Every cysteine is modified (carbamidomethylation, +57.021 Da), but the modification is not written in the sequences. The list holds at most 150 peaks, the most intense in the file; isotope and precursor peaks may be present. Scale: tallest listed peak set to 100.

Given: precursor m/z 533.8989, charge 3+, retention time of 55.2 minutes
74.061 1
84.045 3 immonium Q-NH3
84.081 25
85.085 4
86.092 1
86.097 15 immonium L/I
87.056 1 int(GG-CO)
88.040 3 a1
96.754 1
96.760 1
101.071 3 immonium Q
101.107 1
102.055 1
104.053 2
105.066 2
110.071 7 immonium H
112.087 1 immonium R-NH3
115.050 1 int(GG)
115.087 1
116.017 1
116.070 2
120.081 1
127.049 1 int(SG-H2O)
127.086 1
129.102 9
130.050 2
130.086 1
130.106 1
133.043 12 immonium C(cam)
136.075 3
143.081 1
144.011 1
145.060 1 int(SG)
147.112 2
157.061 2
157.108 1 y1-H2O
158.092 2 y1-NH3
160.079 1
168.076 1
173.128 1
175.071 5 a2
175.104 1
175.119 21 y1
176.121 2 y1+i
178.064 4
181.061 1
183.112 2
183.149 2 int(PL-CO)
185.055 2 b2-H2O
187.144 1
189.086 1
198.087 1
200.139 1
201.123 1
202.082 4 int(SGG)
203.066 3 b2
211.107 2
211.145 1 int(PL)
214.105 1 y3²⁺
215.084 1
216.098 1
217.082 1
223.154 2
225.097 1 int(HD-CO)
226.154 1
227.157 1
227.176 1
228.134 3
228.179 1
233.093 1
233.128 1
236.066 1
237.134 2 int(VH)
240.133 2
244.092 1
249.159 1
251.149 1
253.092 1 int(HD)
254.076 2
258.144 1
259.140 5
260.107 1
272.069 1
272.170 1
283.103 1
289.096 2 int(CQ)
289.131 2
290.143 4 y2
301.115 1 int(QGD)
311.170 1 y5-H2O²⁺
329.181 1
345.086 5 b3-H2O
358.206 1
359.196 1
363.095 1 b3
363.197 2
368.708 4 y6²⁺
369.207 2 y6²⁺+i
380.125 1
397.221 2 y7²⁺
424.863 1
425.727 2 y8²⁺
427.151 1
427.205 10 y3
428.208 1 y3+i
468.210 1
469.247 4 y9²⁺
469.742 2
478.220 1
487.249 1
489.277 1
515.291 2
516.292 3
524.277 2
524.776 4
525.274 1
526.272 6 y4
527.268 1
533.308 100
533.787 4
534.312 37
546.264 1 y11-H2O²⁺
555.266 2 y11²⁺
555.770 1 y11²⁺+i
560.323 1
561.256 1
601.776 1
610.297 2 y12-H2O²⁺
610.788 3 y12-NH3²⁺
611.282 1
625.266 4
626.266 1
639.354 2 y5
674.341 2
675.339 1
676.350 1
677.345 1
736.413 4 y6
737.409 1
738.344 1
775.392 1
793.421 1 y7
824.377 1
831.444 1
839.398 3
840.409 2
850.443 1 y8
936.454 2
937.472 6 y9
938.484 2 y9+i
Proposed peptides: {"DSCQGDSGGPLVHDR": "confident, 99%"}
Mods: only the fixed ones; Chemical formula: C62H98N22O26S; Precursor mass error: +0.3 ppm; Explained intensity: 36%; Bond coverage: 12 of 14; Order not shown by the fragments: D1-S2, G5-D6

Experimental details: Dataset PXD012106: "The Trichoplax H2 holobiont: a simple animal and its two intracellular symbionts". Sample species: Trichoplax sp. H2. Sample details: material: whole animals. Peptides were generated by digestion with trypsin. MS/MS on Q Exactive, fragmentation by HCD.